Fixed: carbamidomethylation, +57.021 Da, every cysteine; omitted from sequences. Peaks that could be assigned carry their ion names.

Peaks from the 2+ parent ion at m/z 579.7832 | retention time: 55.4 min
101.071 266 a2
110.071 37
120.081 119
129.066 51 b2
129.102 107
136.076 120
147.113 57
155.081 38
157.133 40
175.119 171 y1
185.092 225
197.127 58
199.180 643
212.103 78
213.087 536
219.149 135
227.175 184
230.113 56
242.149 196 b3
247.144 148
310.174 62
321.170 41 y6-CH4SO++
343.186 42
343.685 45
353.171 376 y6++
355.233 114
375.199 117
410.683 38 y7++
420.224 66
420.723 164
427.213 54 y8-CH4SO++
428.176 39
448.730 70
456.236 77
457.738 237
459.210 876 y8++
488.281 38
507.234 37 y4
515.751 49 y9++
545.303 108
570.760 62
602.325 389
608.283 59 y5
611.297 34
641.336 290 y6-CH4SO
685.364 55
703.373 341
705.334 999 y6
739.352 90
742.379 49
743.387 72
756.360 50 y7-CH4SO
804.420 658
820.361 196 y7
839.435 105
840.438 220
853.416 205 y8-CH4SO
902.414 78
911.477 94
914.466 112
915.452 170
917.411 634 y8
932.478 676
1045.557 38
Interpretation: AGLPDPTM(ox)NAR
ID confidence: 0.99
Alternative assignments: none
Modified residues: oxidation on M8 | Formula: C47H79N15O17S | Error: +1.7 ppm | Intensity explained: 40% | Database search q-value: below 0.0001 | Observed mass: 1157.552 Da | Stretches of unproven order: A1-G2, M8-A10
Further peaks fit a co-eluting peptide: LIQTTGGLAER (2+, m/z 579.82): 227.175 is b2; 355.233 is b3; 375.199 is y3; 488.281 is y4; 545.303 is y5; 602.325 is y6; 703.373 is y7; 804.420 is y8; 932.478 is y9; 1045.557 is y10

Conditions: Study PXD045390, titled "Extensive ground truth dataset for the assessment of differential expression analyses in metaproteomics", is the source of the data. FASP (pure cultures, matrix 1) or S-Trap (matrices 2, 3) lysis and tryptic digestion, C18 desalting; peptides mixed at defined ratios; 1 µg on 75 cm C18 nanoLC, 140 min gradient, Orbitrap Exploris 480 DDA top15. Proteolysis was carried out with trypsin. Run on Orbitrap Exploris 480, fragmented with HCD.